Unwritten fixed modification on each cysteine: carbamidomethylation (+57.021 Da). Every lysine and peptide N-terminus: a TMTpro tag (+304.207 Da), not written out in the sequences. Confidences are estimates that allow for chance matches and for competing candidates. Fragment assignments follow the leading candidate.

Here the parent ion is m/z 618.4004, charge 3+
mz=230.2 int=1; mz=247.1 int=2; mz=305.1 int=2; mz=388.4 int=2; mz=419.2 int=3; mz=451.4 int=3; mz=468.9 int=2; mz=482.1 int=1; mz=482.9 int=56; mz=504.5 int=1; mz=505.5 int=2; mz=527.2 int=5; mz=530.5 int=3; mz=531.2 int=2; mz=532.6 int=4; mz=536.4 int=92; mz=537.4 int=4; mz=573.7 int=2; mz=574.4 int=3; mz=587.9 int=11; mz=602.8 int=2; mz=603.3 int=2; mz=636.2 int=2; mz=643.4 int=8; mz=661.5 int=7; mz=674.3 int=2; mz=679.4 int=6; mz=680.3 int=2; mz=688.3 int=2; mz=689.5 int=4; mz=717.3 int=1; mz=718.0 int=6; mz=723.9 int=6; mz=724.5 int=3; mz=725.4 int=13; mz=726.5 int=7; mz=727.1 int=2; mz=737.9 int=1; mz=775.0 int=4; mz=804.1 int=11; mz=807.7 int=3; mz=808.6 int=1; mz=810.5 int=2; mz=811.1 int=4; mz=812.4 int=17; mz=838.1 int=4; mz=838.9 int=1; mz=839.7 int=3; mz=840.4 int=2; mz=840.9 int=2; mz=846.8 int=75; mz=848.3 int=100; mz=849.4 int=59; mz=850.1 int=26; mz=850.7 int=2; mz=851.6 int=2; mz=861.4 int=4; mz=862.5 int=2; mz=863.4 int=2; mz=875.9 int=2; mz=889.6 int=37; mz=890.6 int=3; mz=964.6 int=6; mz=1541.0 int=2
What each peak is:
y2 +PM 247.1
y3 +K 679.4
y5 +PI 889.6
y7++ +LK 718.0
b1 +N 419.2
b3 +LK 964.6
b3++ 482.9
b5++ +PI 587.9
b6++ +K 804.1
b6+++ 536.4
y3 isotope 680.3
y5 isotope 890.6
Likeliest peptide: NLKPIKPM
Reliability: 99%
Mods: only the fixed ones; Monoisotopic mass: 1852.1790 Da; Precursor error: +0.2 ppm; Share of listed intensity explained: 36%; Source protein: Phosphoglycerate mutase 1 (Pgam1, Q9DBJ1); Observed mass: 1852.179 Da; Specificity: one end was not made by the enzyme; Residues whose order the peaks leave open: L2-K3, P4-I5, P7-M8

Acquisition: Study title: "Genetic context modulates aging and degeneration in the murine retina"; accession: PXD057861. Species of origin: Mus musculus. The sample: material: retina; mixed conditions: nine mouse strains at 4, 12 and 18 months, both sexes, plus pooled carrier channel. Peptides were generated by digestion with trypsin. How were the spectra acquired? On Orbitrap Eclipse, using CID. MS2 resolution: low (0.5 m/z tolerance).